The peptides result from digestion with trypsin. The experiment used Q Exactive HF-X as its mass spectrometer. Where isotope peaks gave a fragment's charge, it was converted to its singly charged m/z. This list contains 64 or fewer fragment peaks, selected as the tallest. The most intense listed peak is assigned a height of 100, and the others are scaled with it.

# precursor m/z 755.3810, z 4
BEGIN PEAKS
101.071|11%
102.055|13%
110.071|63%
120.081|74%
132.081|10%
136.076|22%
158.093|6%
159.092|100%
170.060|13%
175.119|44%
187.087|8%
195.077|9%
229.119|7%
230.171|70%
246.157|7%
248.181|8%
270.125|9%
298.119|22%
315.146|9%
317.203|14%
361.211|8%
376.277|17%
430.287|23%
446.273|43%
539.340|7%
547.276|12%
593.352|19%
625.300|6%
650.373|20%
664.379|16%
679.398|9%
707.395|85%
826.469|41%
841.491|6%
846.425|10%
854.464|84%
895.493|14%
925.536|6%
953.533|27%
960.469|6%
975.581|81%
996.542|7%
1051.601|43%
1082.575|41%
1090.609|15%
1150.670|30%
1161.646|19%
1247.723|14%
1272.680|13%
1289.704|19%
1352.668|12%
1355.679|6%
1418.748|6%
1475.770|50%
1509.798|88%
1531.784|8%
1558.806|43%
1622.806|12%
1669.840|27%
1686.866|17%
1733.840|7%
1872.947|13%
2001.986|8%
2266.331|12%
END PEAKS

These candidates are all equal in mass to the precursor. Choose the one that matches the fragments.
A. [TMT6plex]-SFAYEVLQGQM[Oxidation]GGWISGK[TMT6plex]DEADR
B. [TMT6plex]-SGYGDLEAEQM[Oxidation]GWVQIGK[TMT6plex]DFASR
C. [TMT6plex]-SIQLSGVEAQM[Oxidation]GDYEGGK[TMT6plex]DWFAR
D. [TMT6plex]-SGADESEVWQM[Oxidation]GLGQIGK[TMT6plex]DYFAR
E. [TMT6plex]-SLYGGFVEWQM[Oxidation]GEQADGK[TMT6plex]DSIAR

Candidate E. Counting the matched b and y ions gives 2 for A, 2 for B, 5 for C, 3 for D and 18 for E.

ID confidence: secure
Peak identities:
- 175.12: y1
- 246.16: y2
- 446.27: y4
- 975.58: y7
- 1090.61: y8
- 1161.65: y9
- 1289.70: y10
- 1418.75: y11
- 1475.77: y12
- 1622.81: y13
- 317.20: b1
- 430.29: b2
- 593.35: b3
- 650.37: b4
- 707.40: b5
- 854.46: b6
- 953.53: b7
- 1082.58: b8
- 158.09: y1-NH3
- 1272.68: y10-NH3
- 1558.81: y13-CH4SO
- 1686.87: y14-CH4SO
- 1733.84: y14-NH3
- 1872.95: y15-CH4SO
- 960.47: y15-NH3²⁺
- 2001.99: y16-CH4SO
- 679.40: a5
- 826.47: a6
- 925.54: a7
- 229.12: int. VE
- 315.15: int. WQ
- 101.07: imm Q
- 102.06: imm E
- 120.08: imm F
- 136.08: imm Y
- 159.09: imm W
- 230.17: cleaved tag